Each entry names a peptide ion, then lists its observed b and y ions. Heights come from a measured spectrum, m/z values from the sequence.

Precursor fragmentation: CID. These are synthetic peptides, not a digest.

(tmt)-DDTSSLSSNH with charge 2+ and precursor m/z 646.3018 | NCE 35
270.120	11	y2
322.654	2	y6²⁺
345.197	20	b1
357.152	13	y3
366.170	2	y7²⁺
416.693	5	y8²⁺
444.184	32	y4
460.224	42	b2
474.207	6	y9²⁺
557.268	15	y5
561.272	18	b3
648.304	2	b4
731.332	6	y7
735.336	30	b5
832.380	21	y8
848.420	44	b6
935.452	40	b7
947.406	10	y9
1022.484	26	b8
1136.527	100	b9

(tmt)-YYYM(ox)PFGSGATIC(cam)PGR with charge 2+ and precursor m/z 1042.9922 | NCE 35
329.193	7	y3
393.234	17	b1
489.224	13	y4
556.297	26	b2
602.308	7	y5
683.816	1	y13²⁺
703.356	7	y6
719.360	45	b3
765.347	1	y14²⁺
774.393	6	y7
831.414	13	y8
846.879	1	y15²⁺
866.396	33	b4
918.446	7	y9
963.448	2	b5
975.468	18	y10
1110.517	6	b6
1122.536	5	y11
1167.538	2	b7
1219.589	100	y12
1254.570	4	b8
1311.592	2	b9
1366.624	11	y13
1382.629	4	b10
1483.677	4	b11
1529.688	9	y14
1596.761	5	b12
1692.751	17	y15
1756.791	5	b13
1910.865	2	b15

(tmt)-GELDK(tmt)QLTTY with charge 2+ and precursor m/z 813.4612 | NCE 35
287.192	2	b1
416.234	14	b2
501.305	14	b5²⁺
529.318	7	b3
565.335	56	b6²⁺
621.877	67	b7²⁺
644.345	100	b4
672.400	66	b8²⁺
722.924	34	b9²⁺
982.577	78	y6
1001.603	4	b5
1097.604	8	y7
1129.662	5	b6
1210.688	9	y8
1242.746	4	b7
1339.731	2	y9
1343.793	1	b8

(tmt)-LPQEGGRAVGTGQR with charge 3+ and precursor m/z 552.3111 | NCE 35
175.119	5	y1
231.127	2	y4²⁺
343.254	31	b1
344.690	4	y7²⁺
360.199	2	y3
422.741	2	y8²⁺
440.307	2	b2
451.252	2	y9²⁺
461.247	3	y4
479.762	69	y10²⁺
484.280	16	b7²⁺
518.268	22	y5
519.798	8	b8²⁺
544.284	3	y11²⁺
568.366	8	b3
569.333	11	b9²⁺
597.843	8	b10²⁺
608.313	3	y12²⁺
617.337	11	y6
648.367	17	b11²⁺
656.839	100	y13²⁺
676.878	16	b12²⁺
688.374	19	y7
697.408	33	b4
740.907	47	b13²⁺
754.430	3	b5
811.451	3	b6

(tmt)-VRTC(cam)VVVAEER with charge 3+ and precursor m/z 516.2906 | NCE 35
175.119	8	y1
252.624	1	y4²⁺
304.162	37	y2
373.713	2	b4²⁺
423.247	2	b5²⁺
433.204	1	y3
472.781	11	b6²⁺
504.241	5	y4
522.315	11	b7²⁺
557.834	24	b8²⁺
603.310	7	y5
609.817	2	y10²⁺
622.355	100	b9²⁺
686.876	20	b10²⁺
702.378	5	y6
801.446	1	y7
845.486	1	b5
944.555	2	b6
1114.660	1	b8

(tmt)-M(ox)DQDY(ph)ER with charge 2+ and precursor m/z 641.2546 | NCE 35
304.162	2	y2
331.613	6	y4²⁺
377.206	10	b1
395.642	4	y5²⁺
453.155	3	y6²⁺
492.233	54	b2
547.191	100	y3
620.291	27	b3
662.218	5	y4
735.318	58	b4
790.277	8	y5
905.304	22	y6
978.348	7	b5
1107.390	26	b6

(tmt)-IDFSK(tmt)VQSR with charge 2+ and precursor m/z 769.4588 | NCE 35
262.151	1	y2
343.254	11	b1
390.210	3	y3
458.281	57	b2
467.288	2	y6²⁺
489.278	5	y4
525.323	6	b5²⁺
540.822	100	y7²⁺
574.858	7	b6²⁺
598.335	10	y8²⁺
605.350	5	b3
638.887	17	b7²⁺
682.403	20	b8²⁺
692.382	28	b4
846.536	5	y5
933.568	10	y6
1049.640	5	b5
1080.636	50	y7
1148.708	5	b6
1195.663	20	y8
1276.767	3	b7
1363.799	10	b8

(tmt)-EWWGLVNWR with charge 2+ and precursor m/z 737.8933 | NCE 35
344.200	12	y5²⁺
359.213	67	b1
361.198	8	y2
475.241	12	y3
545.292	59	b2
558.791	7	y8²⁺
574.310	17	y4
687.394	13	y5
731.371	5	b3
744.415	35	y6
788.393	42	b4
901.477	73	b5
930.494	73	y7
1000.545	62	b6
1114.588	51	b7
1116.574	100	y8
1300.668	15	b8

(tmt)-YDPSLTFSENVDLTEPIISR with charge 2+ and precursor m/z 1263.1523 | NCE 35
393.234	7	b1
508.260	100	b2
585.372	34	y5
605.313	1	b3
692.345	5	b4
693.367	1	y12²⁺
714.414	5	y6
805.429	10	b5
815.462	6	y7
906.477	8	b6
928.546	73	y8
1009.526	3	y18²⁺
1043.573	12	y9
1053.545	5	b7
1067.039	1	y19²⁺
1140.578	4	b8
1142.642	3	y10
1256.684	1	y11
1269.620	2	b9
1383.663	5	b10
1385.727	4	y12
1472.759	11	y13
1482.731	8	b11
1597.758	50	b12
1619.828	13	y14
1710.842	2	b13
1720.875	13	y15
1811.890	2	b14
1833.959	4	y16
1940.933	10	b15

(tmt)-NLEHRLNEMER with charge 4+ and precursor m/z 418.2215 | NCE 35
175.119	8	y1
304.162	10	y2
316.496	2	y7³⁺
331.533	2	b6³⁺
339.647	1	y5²⁺
344.213	17	b1
362.203	40	b4²⁺
369.547	14	b7³⁺
396.189	2	y6²⁺
405.196	4	y9³⁺
412.561	6	b8³⁺
435.202	10	y3
440.254	4	b5²⁺
442.891	2	y10³⁺
456.241	5	b9³⁺
457.297	39	b2
474.240	18	y7²⁺
496.796	2	b6²⁺
499.256	6	b10³⁺
542.769	100	y8²⁺
553.817	7	b7²⁺
564.245	3	y4
586.340	12	b3
607.291	7	y9²⁺
618.338	13	b8²⁺
678.288	2	y5
683.859	3	b9²⁺
791.372	1	y6

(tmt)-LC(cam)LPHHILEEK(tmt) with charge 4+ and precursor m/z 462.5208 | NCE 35
253.163	2	y2²⁺
317.684	7	y3²⁺
329.851	1	b6³⁺
367.546	5	b7³⁺
374.226	3	y4²⁺
376.276	39	y1
405.241	16	b8³⁺
411.238	4	y8³⁺
430.768	1	y5²⁺
448.933	100	y9³⁺
491.269	28	b10³⁺
494.273	27	b6²⁺
503.285	6	b2
505.318	32	y2
550.815	78	b7²⁺
567.827	1	y7²⁺
607.357	64	b8²⁺
616.369	22	b3
634.361	23	y3
671.879	22	b9²⁺
672.896	8	y9²⁺
850.481	1	b5

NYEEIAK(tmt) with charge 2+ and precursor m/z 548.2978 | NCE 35
278.114	14	b2
345.223	2	y4²⁺
376.276	64	y1
407.156	13	b3
409.745	3	y5²⁺
447.313	100	y2
491.276	8	y6²⁺
536.199	37	b4
560.397	29	y3
649.283	59	b5
689.440	21	y4
720.320	37	b6
818.482	20	y5

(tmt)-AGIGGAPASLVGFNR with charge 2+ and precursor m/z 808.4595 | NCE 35
301.207	21	b1
358.229	36	b2
396.722	1	y7²⁺
436.230	3	y3
471.313	40	b3
480.767	2	y9²⁺
493.252	16	y4
516.285	2	y10²⁺
528.334	20	b4
544.796	6	y11²⁺
573.307	1	y12²⁺
585.356	36	b5
592.320	20	y5
629.849	49	y13²⁺
656.393	90	b6
658.359	2	y14²⁺
705.404	17	y6
753.446	5	b7
792.436	12	y7
824.483	9	b8
863.473	4	y8
911.515	23	b9
960.526	89	y9
1024.599	33	b10
1031.563	15	y10
1088.585	27	y11
1123.667	39	b11
1145.606	100	y12
1180.689	8	b12
1258.690	17	y13
1315.712	39	y14
1327.757	8	b13
1441.800	16	b14

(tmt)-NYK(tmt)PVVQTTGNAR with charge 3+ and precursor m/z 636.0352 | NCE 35
246.156	4	y2
259.638	2	y5²⁺
344.213	16	b1
417.220	9	y4
432.771	91	b3²⁺
473.259	9	y9²⁺
481.297	9	b4²⁺
507.276	18	b2
518.268	16	y5
521.786	7	y10²⁺
530.831	100	b5²⁺
580.366	93	b6²⁺
619.316	33	y6
644.395	40	b7²⁺
694.919	25	b8²⁺
700.415	26	y11²⁺
745.443	14	b9²⁺
747.374	42	y7
773.953	18	b10²⁺
781.946	26	y12²⁺
830.975	40	b11²⁺
846.443	39	y8
864.534	12	b3
866.493	46	b12²⁺
945.511	5	y9
1042.564	77	y10
1060.656	4	b5
1159.724	4	b6